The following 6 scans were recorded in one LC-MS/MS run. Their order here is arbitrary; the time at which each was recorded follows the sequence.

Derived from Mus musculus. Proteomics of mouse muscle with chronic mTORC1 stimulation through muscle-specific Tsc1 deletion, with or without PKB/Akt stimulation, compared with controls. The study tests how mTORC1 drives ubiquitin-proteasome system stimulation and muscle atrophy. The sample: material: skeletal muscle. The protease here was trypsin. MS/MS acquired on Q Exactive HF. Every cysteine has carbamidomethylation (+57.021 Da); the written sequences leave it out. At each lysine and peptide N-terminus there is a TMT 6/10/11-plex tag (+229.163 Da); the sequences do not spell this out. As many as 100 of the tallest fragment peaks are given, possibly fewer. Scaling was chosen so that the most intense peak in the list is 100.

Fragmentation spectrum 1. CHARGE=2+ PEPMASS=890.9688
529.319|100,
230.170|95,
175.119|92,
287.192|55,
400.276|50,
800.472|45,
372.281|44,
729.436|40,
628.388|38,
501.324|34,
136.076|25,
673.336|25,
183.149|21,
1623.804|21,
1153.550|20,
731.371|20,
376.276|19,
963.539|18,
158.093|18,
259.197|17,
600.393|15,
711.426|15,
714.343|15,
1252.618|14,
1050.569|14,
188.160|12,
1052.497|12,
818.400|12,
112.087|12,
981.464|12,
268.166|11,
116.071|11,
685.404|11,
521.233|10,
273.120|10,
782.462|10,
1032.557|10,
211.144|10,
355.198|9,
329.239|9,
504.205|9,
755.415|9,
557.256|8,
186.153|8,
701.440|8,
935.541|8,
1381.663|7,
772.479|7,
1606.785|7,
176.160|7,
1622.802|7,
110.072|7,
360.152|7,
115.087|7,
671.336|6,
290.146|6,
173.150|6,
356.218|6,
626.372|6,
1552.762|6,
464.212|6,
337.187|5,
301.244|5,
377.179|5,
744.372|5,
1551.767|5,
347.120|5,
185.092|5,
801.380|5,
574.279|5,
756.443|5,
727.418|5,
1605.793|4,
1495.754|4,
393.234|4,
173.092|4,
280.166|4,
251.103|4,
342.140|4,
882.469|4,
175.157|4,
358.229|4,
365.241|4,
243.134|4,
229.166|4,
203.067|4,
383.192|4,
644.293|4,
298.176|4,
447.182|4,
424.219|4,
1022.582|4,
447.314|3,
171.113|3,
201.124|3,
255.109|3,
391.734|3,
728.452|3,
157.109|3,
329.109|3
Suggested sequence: GLEVTAYSPLGSSDR
Assignment confidence: 99%
Runners-up: n/a
Identified fragments: 175.119 = y(1) | 290.146 = y(2) | 377.179 = y(3) | 464.212 = y(4) | 521.233 = y(5) | 731.371 = y(7) | 818.400 = y(8) | 981.464 = y(9) | 1052.497 = y(10) | 1153.550 = y(11) | 1252.618 = y(12) | 1381.663 = y(13) | 287.192 = b(1) | 400.276 = b(2) | 529.319 = b(3) | 628.388 = b(4) | 729.436 = b(5) | 800.472 = b(6) | 963.539 = b(7) | 1050.569 = b(8) | 157.109 = y(1)-H2O | 158.093 = y(1)-NH3 | 273.120 = y(2)-NH3 | 360.152 = y(3)-NH3 | 447.182 = y(4)-NH3 | 504.205 = y(5)-NH3 | 714.343 = y(7)-NH3 | 801.380 = y(8)-NH3 | 711.426 = b(5)-H2O | 782.462 = b(6)-H2O | 1032.557 = b(8)-H2O | 259.197 = a(1) | 372.281 = a(2) | 501.324 = a(3) | 600.393 = a(4) | 701.440 = a(5) | 772.479 = a(6) | 935.541 = a(7) | 171.113 = int LG | 173.092 = int TA | 183.149 = int PL-CO | 185.092 = int SP | 201.124 = int VT | 203.067 = int SD | 211.144 = int PL | 243.134 = int LE | 251.103 = int YS | 268.166 = int PLG | 280.166 = int SPL-H2O | 298.176 = int SPL | 347.120 = int GSSD | 355.198 = int SPLG | 557.256 = int PLGSSD | 112.087 = imm R-NH3 | 136.076 = imm Y | 230.170 = cleaved tag
tR = 58.2 min

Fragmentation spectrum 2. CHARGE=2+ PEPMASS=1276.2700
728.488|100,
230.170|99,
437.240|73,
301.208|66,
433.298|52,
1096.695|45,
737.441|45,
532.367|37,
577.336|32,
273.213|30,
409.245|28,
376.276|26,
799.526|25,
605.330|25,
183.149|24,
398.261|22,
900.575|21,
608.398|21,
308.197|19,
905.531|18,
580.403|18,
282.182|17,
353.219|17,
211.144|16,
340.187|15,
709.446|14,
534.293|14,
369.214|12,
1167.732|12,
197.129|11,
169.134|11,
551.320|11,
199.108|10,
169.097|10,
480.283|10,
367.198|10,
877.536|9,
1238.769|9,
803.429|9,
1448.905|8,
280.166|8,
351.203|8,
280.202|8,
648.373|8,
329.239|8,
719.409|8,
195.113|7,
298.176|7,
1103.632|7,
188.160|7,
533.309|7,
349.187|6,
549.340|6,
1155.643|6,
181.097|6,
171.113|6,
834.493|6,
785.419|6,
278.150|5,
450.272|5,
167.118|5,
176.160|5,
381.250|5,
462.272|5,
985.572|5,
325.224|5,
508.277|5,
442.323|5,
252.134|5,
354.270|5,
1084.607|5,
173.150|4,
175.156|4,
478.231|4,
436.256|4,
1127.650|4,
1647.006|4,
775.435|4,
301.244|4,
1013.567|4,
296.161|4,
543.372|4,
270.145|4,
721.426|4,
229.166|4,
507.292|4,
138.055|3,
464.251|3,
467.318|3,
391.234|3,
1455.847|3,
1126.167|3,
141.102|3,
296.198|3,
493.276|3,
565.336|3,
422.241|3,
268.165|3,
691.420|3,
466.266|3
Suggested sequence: APPIEPAPTPIAAPVTAPVVGK
Assignment confidence: 99%
Runners-up: n/a
Identified fragments: 376.276 = y(1) | 433.298 = y(2) | 532.367 = y(3) | 728.488 = y(5) | 799.526 = y(6) | 900.575 = y(7) | 1096.695 = y(9) | 1167.732 = y(10) | 1238.769 = y(11) | 1448.905 = y(13) | 1647.006 = y(15) | 1126.167 = y(21) 2+ | 301.208 = b(1) | 398.261 = b(2) | 608.398 = b(4) | 737.441 = b(5) | 834.493 = b(6) | 905.531 = b(7) | 1103.632 = b(9) | 1455.847 = b(13) | 273.213 = a(1) | 467.318 = a(3) | 580.403 = a(4) | 709.446 = a(5) | 877.536 = a(7) | 141.102 = int PA-CO | 167.118 = int PP-CO | 169.097 = int PA | 169.134 = int PV-CO | 171.113 = int PT-CO | 181.097 = int PT-H2O | 183.149 = int PI-CO | 195.113 = int PP | 197.129 = int PV | 199.108 = int PT | 211.144 = int PI | 252.134 = int APT-H2O | 268.165 = int APV | 270.145 = int APT | 278.150 = int PTP-H2O | 280.166 = int PVT-H2O | 282.182 = int PIA | 296.161 = int PTP | 296.198 = int PVV | 298.176 = int PVT | 308.197 = int PPI | 340.187 = int PIE | 353.219 = int PIAA | 367.198 = int PAPT | 369.214 = int APVT | 409.245 = int PTPI | 437.240 = int PPIE | 450.272 = int PIAAP | 464.251 = int PAPTP | 466.266 = int PVTAP | 480.283 = int PTPIA | 508.277 = int PIEPA | 534.293 = int PPIEP | 549.340 = int PIAAPV | 551.320 = int PTPIAA | 565.336 = int PVTAPV | 577.336 = int PAPTPI | 605.330 = int PPIEPA | 230.170 = cleaved tag
tR = 74.3 min

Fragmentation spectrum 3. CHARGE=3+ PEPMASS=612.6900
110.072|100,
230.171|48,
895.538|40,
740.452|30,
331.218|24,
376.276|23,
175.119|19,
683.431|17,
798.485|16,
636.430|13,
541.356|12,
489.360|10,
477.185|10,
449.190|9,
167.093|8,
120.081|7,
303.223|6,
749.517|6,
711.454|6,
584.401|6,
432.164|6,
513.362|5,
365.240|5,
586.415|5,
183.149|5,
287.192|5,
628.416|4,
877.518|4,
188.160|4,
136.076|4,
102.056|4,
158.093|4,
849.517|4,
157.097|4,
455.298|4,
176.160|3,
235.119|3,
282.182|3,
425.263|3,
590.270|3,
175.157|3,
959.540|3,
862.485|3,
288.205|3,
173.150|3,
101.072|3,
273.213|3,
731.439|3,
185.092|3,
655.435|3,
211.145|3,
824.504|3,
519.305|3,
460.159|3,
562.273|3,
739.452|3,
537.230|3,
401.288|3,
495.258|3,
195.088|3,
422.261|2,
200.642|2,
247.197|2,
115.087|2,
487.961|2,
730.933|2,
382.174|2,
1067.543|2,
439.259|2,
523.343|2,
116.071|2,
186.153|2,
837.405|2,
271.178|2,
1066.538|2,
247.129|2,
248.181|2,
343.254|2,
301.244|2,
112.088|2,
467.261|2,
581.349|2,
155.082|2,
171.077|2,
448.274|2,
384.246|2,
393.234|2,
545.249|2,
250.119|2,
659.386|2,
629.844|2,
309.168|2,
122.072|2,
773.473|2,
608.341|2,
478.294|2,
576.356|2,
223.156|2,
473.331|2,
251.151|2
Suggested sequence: TPIAAGHPSM[Oxidation]NLLLR
Assignment confidence: 90%
Runners-up: n/a
Identified fragments: 175.119 = y(1) | 288.205 = y(2) | 401.288 = y(3) | 628.416 = y(5) | 862.485 = y(7) | 959.540 = y(8) | 331.218 = b(1) | 541.356 = b(3) | 683.431 = b(5) | 740.452 = b(6) | 877.518 = b(7) | 439.259 = b(7) 2+ | 158.093 = y(1)-NH3 | 271.178 = y(2)-NH3 | 711.454 = y(6)-CH4SO | 798.485 = y(7)-CH4SO | 895.538 = y(8)-CH4SO | 523.343 = b(3)-H2O | 303.223 = a(1) | 513.362 = a(3) | 655.435 = a(5) | 849.517 = a(7) | 282.182 = int PIA | 110.072 = imm H | 112.088 = imm R-NH3 | 230.171 = cleaved tag
tR = 49.6 min

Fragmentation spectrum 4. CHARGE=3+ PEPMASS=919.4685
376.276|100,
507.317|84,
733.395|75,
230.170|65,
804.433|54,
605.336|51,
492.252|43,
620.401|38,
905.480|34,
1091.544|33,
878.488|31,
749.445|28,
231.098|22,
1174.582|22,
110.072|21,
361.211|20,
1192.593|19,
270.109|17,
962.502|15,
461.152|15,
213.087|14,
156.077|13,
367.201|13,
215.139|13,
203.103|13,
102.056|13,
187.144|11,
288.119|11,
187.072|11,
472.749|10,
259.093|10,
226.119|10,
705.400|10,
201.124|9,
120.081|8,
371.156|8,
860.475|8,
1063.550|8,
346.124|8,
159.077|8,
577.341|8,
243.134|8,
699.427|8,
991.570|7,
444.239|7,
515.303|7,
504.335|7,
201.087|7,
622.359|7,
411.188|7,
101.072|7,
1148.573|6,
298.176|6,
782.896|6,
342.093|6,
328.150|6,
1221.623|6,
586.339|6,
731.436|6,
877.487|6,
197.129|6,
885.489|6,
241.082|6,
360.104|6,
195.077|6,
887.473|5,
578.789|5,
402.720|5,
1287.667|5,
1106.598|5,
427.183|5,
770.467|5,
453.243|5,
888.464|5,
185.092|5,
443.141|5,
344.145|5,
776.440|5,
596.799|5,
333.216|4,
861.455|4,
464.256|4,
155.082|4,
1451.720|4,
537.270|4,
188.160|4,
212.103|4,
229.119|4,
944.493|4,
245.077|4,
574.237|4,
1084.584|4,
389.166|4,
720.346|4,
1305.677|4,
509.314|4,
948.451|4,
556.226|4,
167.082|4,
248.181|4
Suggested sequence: MMLQATGETITEDDIEELMK
Assignment confidence: 99%
Runners-up: n/a
Identified fragments: 376.276 = y(1) | 507.317 = y(2) | 620.401 = y(3) | 749.445 = y(4) | 878.488 = y(5) | 991.570 = y(6) | 1106.598 = y(7) | 1221.623 = y(8) | 1451.720 = y(10) | 361.211 = b(1) | 492.252 = b(2) | 605.336 = b(3) | 733.395 = b(4) | 804.433 = b(5) | 905.480 = b(6) | 962.502 = b(7) | 1091.544 = b(8) | 1192.593 = b(9) | 1305.677 = b(10) | 731.436 = y(4)-H2O | 860.475 = y(5)-H2O | 861.455 = y(5)-NH3 | 887.473 = b(6)-H2O | 944.493 = b(7)-H2O | 1174.582 = b(9)-H2O | 1287.667 = b(10)-H2O | 333.216 = a(1) | 464.256 = a(2) | 577.341 = a(3) | 705.400 = a(4) | 776.440 = a(5) | 877.487 = a(6) | 1063.550 = a(8) | 159.077 = int TG | 187.072 = int GE | 187.144 = int TI-CO | 197.129 = int TI-H2O | 201.124 = int DI-CO | 203.103 = int ET-CO | 213.087 = int ET-H2O | 215.139 = int TI | 229.119 = int DI | 231.098 = int ET | 241.082 = int EE-H2O | 243.134 = int IE | 245.077 = int ED | 259.093 = int EE | 270.109 = int TGE-H2O | 288.119 = int TGE | 342.093 = int EDD-H2O | 344.145 = int DDI | 346.124 = int TED | 360.104 = int EDD | 389.166 = int TGET | 461.152 = int TEDD | 101.072 = imm Q | 102.056 = imm E | 230.170 = cleaved tag
tR = 90.1 min

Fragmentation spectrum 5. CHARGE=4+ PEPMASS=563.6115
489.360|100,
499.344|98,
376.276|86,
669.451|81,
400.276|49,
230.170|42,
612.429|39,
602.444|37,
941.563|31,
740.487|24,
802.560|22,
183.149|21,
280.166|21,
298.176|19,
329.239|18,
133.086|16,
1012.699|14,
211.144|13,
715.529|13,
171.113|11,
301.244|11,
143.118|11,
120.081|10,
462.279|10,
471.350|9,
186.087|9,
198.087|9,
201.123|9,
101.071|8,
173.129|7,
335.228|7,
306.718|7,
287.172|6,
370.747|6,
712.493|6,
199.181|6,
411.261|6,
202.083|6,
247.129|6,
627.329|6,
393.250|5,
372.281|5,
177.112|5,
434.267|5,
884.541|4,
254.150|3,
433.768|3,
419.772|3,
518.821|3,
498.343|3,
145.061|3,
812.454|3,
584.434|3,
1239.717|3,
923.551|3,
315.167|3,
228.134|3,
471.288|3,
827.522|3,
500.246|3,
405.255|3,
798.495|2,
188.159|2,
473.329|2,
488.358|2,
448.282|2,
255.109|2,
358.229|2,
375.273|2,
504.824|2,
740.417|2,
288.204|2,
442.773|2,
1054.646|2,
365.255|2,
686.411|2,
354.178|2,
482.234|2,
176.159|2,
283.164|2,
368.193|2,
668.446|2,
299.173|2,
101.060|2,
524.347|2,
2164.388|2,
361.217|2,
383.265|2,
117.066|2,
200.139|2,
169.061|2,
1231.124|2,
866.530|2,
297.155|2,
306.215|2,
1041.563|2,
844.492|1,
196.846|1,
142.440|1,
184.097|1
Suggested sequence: VAVLGASGGIGQPLSLLLK
Assignment confidence: 99%
Runners-up: n/a
Identified fragments: 376.276 = y(1) | 489.360 = y(2) | 602.444 = y(3) | 715.529 = y(4) | 802.560 = y(5) | 1012.699 = y(7) | 329.239 = b(1) | 400.276 = b(2) | 499.344 = b(3) | 612.429 = b(4) | 669.451 = b(5) | 740.487 = b(6) | 827.522 = b(7) | 884.541 = b(8) | 941.563 = b(9) | 1054.646 = b(10) | 1239.717 = b(12) | 584.434 = y(3)-H2O | 498.343 = y(7)-NH3 2+ | 866.530 = b(8)-H2O | 923.551 = b(9)-H2O | 301.244 = a(1) | 372.281 = a(2) | 471.350 = a(3) | 712.493 = a(6) | 117.066 = int SG-CO | 143.118 = int AV-CO | 145.061 = int SG | 171.113 = int AV | 173.129 = int LS-CO | 183.149 = int PL-CO | 186.087 = int GQ | 201.123 = int LS | 202.083 = int SGG | 211.144 = int PL | 228.134 = int GGI | 280.166 = int PLS-H2O | 298.176 = int PLS | 299.173 = int IGQ | 315.167 = int SGGI | 411.261 = int PLSL | 524.347 = int PLSLL | 101.071 = imm Q | 230.170 = cleaved tag
tR = 95.2 min

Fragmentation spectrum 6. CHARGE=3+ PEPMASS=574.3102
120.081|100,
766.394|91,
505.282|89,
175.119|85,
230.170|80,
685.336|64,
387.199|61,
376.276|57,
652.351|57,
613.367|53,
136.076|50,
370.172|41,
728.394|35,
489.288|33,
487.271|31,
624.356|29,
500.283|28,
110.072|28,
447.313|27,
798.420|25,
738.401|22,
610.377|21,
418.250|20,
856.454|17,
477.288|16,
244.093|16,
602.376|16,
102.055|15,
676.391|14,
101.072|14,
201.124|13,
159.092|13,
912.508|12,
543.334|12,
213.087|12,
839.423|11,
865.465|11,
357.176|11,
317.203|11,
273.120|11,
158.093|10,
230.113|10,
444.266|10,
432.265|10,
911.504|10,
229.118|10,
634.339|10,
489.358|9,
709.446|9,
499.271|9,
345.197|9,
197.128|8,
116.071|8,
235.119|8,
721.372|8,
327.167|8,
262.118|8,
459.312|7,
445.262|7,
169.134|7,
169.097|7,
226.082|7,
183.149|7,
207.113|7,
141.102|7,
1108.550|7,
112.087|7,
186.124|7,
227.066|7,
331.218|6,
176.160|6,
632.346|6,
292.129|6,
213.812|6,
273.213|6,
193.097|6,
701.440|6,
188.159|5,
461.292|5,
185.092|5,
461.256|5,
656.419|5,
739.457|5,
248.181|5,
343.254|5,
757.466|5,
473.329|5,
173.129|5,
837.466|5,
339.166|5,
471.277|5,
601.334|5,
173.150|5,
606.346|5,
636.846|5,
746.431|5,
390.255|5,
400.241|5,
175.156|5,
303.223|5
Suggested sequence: STSFNVQDLLPDR
Assignment confidence: 99%
Runners-up: n/a
Identified fragments: 175.119 = y(1) | 387.199 = y(3) | 500.283 = y(4) | 613.367 = y(5) | 728.394 = y(6) | 856.454 = y(7) | 317.203 = b(1) | 418.250 = b(2) | 505.282 = b(3) | 652.351 = b(4) | 766.394 = b(5) | 865.465 = b(6) | 1108.550 = b(8) | 158.093 = y(1)-NH3 | 273.120 = y(2)-NH3 | 370.172 = y(3)-NH3 | 839.423 = y(7)-NH3 | 400.241 = b(2)-H2O | 487.271 = b(3)-H2O | 634.339 = b(4)-H2O | 390.255 = a(2) | 477.288 = a(3) | 624.356 = a(4) | 738.401 = a(5) | 837.466 = a(6) | 185.092 = int PD-CO | 201.124 = int DL-CO | 213.087 = int PD | 229.118 = int DL | 244.093 = int QD | 262.118 = int FN | 357.176 = int QDL | 101.072 = imm Q | 112.087 = imm R-NH3 | 120.081 = imm F | 230.170 = cleaved tag
tR = 73.7 min